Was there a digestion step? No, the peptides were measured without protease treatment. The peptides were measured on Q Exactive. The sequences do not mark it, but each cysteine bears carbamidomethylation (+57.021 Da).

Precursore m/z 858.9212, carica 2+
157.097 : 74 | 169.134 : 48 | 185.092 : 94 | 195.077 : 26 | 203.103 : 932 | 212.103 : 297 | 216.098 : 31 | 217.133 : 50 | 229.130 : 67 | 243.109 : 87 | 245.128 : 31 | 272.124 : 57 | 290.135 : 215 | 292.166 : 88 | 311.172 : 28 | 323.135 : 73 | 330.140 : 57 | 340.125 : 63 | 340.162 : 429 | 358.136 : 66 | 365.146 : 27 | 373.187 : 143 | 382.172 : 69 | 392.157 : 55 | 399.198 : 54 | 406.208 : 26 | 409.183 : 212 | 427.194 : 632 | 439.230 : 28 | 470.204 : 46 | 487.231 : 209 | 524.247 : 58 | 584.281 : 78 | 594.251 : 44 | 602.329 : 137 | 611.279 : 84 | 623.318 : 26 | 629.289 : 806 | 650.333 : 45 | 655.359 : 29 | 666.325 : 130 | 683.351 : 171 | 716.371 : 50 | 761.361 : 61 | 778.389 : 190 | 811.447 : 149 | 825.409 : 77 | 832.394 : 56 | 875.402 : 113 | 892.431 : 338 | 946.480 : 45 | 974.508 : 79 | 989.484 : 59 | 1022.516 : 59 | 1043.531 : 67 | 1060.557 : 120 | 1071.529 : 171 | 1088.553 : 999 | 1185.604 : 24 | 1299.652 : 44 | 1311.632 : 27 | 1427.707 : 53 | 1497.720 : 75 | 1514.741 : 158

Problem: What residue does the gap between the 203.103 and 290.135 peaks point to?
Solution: Gap of 87.032 observed, consistent with residue mass 87.032 for serine (S).

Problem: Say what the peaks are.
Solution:
- y2-H2O, 185.092
- y2, 203.103
- int NP, 212.103
- int QS, 216.098
- int PF-CO, 217.133
- int QN, 243.109
- int PF, 245.128
- y3-H2O, 272.124
- y3, 290.135
- int YK, 292.166
- int NPV, 311.172
- int NQS, 330.140
- int QNP, 340.162
- int PFQ, 373.187
- b4, 406.208
- int PNQS, 427.194
- int QNPV, 439.230
- int PFQN, 487.231
- int PNQSP, 524.247
- int PFQNP, 584.281
- y6-H2O, 611.279
- int PVPNQS, 623.318
- y6, 629.289
- b6, 650.333
- int PFQNPV, 683.351
- b7-NH3, 761.361
- b7, 778.389
- y8, 825.409
- b8-NH3, 875.402
- b8, 892.431
- b9, 989.484
- a10, 1060.557
- b10-NH3, 1071.529
- b10, 1088.553
- b11, 1185.604
- b12, 1299.652
- y12, 1311.632
- b13, 1427.707
- b14-NH3, 1497.720
- b14, 1514.741

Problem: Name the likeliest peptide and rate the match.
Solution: GGYKPFQNPVPNQSPS [99%]

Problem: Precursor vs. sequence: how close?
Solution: Referenced to the computed m/z of 858.9206, the error is +0.6 ppm.